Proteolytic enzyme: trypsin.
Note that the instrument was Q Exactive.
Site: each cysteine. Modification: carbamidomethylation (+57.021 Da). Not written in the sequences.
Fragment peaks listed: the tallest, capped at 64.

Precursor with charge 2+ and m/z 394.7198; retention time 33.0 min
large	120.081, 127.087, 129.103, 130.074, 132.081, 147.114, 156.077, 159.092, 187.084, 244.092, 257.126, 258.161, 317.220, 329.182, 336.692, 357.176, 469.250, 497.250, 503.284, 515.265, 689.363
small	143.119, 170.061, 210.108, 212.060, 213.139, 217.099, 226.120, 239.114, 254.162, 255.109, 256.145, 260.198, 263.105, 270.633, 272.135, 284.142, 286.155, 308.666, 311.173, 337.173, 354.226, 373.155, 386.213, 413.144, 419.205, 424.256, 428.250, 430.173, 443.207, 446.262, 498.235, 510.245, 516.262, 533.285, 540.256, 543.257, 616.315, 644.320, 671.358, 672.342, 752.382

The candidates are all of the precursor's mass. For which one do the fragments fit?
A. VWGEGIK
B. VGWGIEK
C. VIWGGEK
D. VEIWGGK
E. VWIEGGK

Choice A, VWGEGIK. Series b and y, matched ions: 7 for A, 3 for B, 2 for C, 2 for D and 4 for E.

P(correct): 99%
Ions assigned: 147.114 is y1, 260.198 is y2, 317.220 is y3, 446.262 is y4, 503.284 is y5, 689.363 is y6, 286.155 is b2, 129.103 is y1-H2O, 428.250 is y4-H2O, 671.358 is y6-H2O, 672.342 is y6-NH3, 258.161 is a2, 244.092 is internal GEG, 357.176 is internal GEGI, 373.155 is internal WGE, 430.173 is internal WGEG, 159.092 is Imm-W
Probably co-isolated: FDRPQPWTH [z=3] - 156.077 is y1, 257.126 is y2, 263.105 is b2, 419.205 is b3, 443.207 is y3, 516.262 is b4, 540.256 is y4, 644.320 is b5